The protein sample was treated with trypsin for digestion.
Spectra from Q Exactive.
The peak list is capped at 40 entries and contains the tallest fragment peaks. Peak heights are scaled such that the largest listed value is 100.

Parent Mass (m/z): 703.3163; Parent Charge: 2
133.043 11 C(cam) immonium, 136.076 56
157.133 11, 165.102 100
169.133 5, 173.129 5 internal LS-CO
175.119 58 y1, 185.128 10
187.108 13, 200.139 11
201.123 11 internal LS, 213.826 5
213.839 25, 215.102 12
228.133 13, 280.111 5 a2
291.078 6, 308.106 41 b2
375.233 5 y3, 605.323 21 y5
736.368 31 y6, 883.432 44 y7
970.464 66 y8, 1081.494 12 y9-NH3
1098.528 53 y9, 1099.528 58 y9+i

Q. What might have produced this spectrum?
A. {"FC[Carbamidomethyl]QSFMTELSR": "near certain"}

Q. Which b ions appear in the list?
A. b2.

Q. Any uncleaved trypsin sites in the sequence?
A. No.